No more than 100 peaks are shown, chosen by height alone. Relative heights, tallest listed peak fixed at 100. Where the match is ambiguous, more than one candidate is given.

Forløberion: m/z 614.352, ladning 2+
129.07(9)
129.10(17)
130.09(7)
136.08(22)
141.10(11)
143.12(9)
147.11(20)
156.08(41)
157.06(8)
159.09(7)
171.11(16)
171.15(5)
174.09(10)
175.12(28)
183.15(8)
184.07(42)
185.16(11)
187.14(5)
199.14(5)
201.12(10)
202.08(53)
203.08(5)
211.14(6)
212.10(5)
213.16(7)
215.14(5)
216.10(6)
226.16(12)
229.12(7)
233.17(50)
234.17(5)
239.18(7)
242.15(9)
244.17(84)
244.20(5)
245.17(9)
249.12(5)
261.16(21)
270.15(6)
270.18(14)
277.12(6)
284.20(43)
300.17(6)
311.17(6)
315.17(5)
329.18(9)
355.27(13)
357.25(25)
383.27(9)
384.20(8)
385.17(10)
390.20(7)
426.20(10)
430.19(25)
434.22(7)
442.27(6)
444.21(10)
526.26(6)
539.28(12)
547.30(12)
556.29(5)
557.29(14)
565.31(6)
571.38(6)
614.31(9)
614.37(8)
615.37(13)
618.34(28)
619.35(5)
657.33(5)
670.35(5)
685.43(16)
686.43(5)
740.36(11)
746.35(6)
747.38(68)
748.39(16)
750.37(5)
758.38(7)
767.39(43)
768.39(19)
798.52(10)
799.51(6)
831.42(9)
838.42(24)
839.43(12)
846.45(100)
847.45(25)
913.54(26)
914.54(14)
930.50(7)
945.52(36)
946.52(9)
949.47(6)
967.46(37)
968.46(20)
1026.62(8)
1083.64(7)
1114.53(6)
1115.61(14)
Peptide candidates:
* [Carbamidomethyl]-SGLDLNTILPK, probability 85%
Chemical formula: C54H94N14O18 | Monoisotopic mass: 1226.6871 Da | Matched intensity: 30% | Cleavages seen: 10 of 10 | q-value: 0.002 | Source protein: Antichymotrypsin-1 (Q03383) | Species: Bombyx mori
Fragment annotation: 129.10 y1-H2O, 130.09 y1-NH3, 147.11 y1, 174.09 a2, 184.07 b2-H2O, 202.08 b2, 203.08 b2 isotope, 226.16 y2-H2O, 244.17 y2, 245.17 y2 isotope, 311.17 internal-LNT-H2O, 315.17 b3, 329.18 internal-LNT, 357.25 y3, 430.19 b4, 442.27 internal-LNTI, 444.21 internal-DLNT, 571.38 y5, 657.33 b6, 685.43 y6, 686.43 y6 isotope, 740.36 b7-H2O, 758.38 b7, 913.54 y8, 914.54 y8 isotope, 1026.62 y9, 1083.64 y10

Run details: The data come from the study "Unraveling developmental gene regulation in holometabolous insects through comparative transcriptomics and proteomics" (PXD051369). Sample from Bombyx mori. Sample conditions: material: whole animal; time: pupa, day 3 post-pupation; stage: pupa. Proteins were digested with trypsin. MS2 spectra: HCD, acquired on Orbitrap Exploris 480.